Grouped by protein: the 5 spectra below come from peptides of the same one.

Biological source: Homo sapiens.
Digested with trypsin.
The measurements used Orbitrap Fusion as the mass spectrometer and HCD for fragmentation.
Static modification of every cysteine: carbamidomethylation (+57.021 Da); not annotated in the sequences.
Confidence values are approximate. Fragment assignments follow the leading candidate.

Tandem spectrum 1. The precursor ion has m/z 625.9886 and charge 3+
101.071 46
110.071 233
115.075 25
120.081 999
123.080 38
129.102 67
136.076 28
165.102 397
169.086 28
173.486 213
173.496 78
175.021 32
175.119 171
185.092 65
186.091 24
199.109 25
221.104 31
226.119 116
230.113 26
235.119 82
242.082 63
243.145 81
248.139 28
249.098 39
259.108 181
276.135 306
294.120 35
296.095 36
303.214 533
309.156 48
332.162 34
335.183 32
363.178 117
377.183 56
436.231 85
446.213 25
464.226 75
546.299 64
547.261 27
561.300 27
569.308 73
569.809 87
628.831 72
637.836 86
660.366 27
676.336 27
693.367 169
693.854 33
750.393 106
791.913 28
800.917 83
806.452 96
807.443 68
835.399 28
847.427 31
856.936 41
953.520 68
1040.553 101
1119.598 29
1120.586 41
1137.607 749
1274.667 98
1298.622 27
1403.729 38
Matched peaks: y1 (175.119), y2 (303.214), y4 (546.299), y5 (693.367), y6 (806.452), y7 (953.520), y8 (1040.553), y9 (1137.607), y9^2+ (569.308), y10 (1274.667), y10^2+ (637.836), y12^2+ (750.393), y13^2+ (800.917), b2 (276.135), b3 (377.183), y5-NH3 (676.336), y9-H2O (1119.598), y9-NH3 (1120.586), y10-H2O^2+ (628.831), y13-H2O^2+ (791.913), b2-NH3 (259.108), a2 (248.139), int. PS (185.092), int. TP (199.109), int. PQ (226.119), int. QT (230.113), int. HP (235.119), int. PSF (332.162), int. PQH (363.178), int. TPQH (464.226), int. PQHPS (547.261), Q immonium (101.071), H immonium (110.071), F immonium (120.081), y9^2+ iso1 (569.809)
Match: FQTPQHPSFLFQDKR [very strong, 99%]

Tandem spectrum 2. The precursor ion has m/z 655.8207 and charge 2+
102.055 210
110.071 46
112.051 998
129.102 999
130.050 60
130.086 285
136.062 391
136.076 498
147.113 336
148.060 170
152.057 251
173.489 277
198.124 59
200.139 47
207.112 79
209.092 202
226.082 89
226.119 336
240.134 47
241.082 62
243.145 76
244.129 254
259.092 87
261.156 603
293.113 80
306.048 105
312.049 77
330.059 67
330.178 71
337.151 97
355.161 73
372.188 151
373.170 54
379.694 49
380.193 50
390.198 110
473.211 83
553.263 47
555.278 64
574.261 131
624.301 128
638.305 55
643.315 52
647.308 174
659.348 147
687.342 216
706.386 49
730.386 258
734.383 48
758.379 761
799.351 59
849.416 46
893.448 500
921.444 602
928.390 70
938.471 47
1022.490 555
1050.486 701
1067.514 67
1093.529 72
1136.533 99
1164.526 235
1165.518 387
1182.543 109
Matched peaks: y1 (147.113), y2 (261.156), y3 (390.198), y4 (553.263), y5 (624.301), y9^2+ (555.278), b5 (473.211), b6 (574.261), b7 (687.342), b8 (758.379), b8^2+ (379.694), b9 (921.444), b10 (1050.486), b11 (1164.526), y1-H2O (129.102), y1-NH3 (130.086), y2-H2O (243.145), y2-NH3 (244.129), y3-H2O (372.188), y3-NH3 (373.170), a7 (659.348), a8 (730.386), a9 (893.448), a10 (1022.490), a11 (1136.533), parent-NH3^2+ (647.308), int. YE (293.113), E immonium (102.055), Y immonium (136.076)
Match: GGSDRTIAYENK [very strong, 99%]

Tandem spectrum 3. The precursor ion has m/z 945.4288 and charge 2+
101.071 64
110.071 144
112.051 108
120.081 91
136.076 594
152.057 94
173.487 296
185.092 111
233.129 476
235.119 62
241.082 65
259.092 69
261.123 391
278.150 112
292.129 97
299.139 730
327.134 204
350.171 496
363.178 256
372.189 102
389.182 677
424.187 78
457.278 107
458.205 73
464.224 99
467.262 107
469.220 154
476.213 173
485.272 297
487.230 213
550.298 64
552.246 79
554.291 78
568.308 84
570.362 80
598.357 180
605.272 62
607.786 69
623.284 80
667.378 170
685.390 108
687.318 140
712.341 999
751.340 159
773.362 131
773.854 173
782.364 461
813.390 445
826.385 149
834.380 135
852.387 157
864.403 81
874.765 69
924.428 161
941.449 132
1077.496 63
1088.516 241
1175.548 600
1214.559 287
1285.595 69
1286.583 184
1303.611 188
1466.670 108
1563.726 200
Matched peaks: y3 (350.171), y4 (487.230), y6 (712.341), y7 (813.390), y8 (941.449), y9 (1088.516), y10 (1175.548), y11 (1303.611), y12 (1466.670), y13 (1563.726), y13^2+ (782.364), b2 (327.134), b3 (424.187), y4-H2O (469.220), y8-NH3 (924.428), y11-H2O (1285.595), y11-NH3 (1286.583), y13-H2O^2+ (773.362), y13-NH3^2+ (773.854), a2 (299.139), int. PS (185.092), int. YP-CO (233.129), int. HP (235.119), int. YP (261.123), int. YQ (292.129), int. PQH (363.178), int. PYQ (389.182), int. TPQH (464.224), int. PYQS (476.213), int. YPYQ (552.246), int. PYQSF (623.284), int. PYQSFQ (751.340), Q immonium (101.071), H immonium (110.071), F immonium (120.081), Y immonium (136.076)
Match: YYPYQSFQTPQHPSF [very strong, 99%]

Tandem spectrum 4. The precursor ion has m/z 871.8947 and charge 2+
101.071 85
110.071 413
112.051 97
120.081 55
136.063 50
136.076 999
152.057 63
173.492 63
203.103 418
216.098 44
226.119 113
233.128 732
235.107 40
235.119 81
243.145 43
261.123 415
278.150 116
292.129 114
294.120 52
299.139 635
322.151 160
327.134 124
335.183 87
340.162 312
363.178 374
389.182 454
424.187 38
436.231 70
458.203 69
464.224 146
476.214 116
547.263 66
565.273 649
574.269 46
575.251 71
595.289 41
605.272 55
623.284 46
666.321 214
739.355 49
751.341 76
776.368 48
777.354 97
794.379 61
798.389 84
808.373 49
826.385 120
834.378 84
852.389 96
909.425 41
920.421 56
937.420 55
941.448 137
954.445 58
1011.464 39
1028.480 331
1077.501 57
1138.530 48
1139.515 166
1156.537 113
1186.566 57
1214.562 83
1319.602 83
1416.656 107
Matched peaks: y2 (203.103), y3 (340.162), y5 (565.273), y6 (666.321), y7 (794.379), y8 (941.448), y9 (1028.480), y10 (1156.537), y11 (1319.602), y12 (1416.656), b2 (327.134), b3 (424.187), y3-H2O (322.151), y5-H2O (547.263), y7-H2O (776.368), y7-NH3 (777.354), y7-NH3^2+ (389.182), y10-H2O (1138.530), y10-NH3 (1139.515), a2 (299.139), int. QS (216.098), int. PQ (226.119), int. YP-CO (233.128), int. SF (235.107), int. HP (235.119), int. YP (261.123), int. YQ (292.129), int. PQH (363.178), int. TPQH (464.224), int. PYQS (476.214), int. PYQSF (623.284), int. PYQSFQ (751.341), Q immonium (101.071), H immonium (110.071), F immonium (120.081), Y immonium (136.076)
Match: YYPYQSFQTPQHPS [very strong, 99%]

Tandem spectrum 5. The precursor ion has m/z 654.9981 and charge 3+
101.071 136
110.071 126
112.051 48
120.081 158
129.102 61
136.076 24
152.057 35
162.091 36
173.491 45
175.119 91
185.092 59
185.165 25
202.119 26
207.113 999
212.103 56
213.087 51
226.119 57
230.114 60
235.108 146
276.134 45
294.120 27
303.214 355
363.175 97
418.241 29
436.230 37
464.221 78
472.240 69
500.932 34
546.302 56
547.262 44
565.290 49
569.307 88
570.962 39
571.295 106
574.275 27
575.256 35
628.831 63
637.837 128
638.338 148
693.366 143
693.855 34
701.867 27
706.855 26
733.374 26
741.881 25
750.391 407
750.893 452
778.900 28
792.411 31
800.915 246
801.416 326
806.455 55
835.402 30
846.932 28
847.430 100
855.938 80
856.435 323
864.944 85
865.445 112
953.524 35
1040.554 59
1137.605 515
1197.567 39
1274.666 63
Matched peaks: y1 (175.119), y2 (303.214), y3 (418.241), y4 (546.302), y5 (693.366), y6 (806.455), y7 (953.524), y8 (1040.554), y9 (1137.605), y9^2+ (569.307), y10 (1274.666), y10^2+ (637.837), y11^2+ (701.867), y12^2+ (750.391), y13^2+ (800.915), y14^2+ (864.944), b2 (235.108), y10-H2O^2+ (628.831), y12-NH3^2+ (741.881), y14-H2O^2+ (855.938), y14-NH3^2+ (856.435), a2 (207.113), int. PS (185.092), int. QT-CO (202.119), int. QT-H2O (212.103), int. PQ (226.119), int. QT (230.114), int. FQ (276.134), int. PQH (363.175), int. PQHPS (547.262), Q immonium (101.071), H immonium (110.071), F immonium (120.081), y10^2+ iso1 (638.338), y12^2+ iso1 (750.893), y13^2+ iso1 (801.416), y14^2+ iso1 (865.445)
Match: SFQTPQHPSFLFQDKR [very strong, 99%]

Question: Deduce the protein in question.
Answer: Galectin-3-binding protein (LGALS3BP, Q08380).

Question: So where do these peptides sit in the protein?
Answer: YYPYQSFQTPQHPS (455-468), YYPYQSFQTPQHPSF (455-469), SFQTPQHPSFLFQDKR (460-475), FQTPQHPSFLFQDKR (461-475), GGSDRTIAYENK (510-521).

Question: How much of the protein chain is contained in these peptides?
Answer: Covered residues: 33/585 (6%).